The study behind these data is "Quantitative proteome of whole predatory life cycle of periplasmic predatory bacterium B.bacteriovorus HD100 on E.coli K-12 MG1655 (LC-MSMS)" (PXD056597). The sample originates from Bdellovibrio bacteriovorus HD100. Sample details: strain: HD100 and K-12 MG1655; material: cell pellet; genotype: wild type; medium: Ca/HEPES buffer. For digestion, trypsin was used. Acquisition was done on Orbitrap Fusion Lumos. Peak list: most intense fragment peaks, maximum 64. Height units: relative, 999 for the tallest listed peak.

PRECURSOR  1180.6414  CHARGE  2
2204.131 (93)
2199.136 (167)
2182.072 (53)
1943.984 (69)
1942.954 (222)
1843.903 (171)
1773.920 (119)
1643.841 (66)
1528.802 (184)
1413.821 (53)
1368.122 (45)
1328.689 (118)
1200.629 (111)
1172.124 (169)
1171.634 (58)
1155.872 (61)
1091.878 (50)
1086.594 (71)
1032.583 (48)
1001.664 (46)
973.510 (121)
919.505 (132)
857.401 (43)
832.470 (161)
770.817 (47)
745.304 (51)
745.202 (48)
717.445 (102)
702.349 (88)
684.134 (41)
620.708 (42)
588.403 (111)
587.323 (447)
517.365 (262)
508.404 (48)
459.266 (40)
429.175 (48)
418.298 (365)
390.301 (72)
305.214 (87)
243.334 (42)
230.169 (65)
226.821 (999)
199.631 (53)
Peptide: (+304.21)-IVAEDSIQNLSALDQGQVR
Assignment confidence: 0.99
Modified residues: a TMTpro tag on the N-terminus; Elemental formula: C94[13C]7H171N27[15N]2O35; Monoisotopic mass: 2359.2668 Da; Bond coverage: 13 of 18; Observed mass: 2359.268 Da; Order not shown by the fragments: S11-L13, G16-R19
Labelled peaks: whole tag (305.214), a1 (390.301), b1 (418.298), internal DQGQ (429.175), y4 (459.266), b2 (517.365), y5 (587.323), b3 (588.403), y6 (702.349), b4 (717.445), b5 (832.470), b6 (919.505), y9 (973.510), b7 (1032.583), y10 (1086.594), parent-H2O^2+ (1171.634), parent-NH3^2+ (1172.124), y11 (1200.629), y12 (1328.689), y14 (1528.802), y15 (1643.841), y17 (1843.903), y18 (1942.954)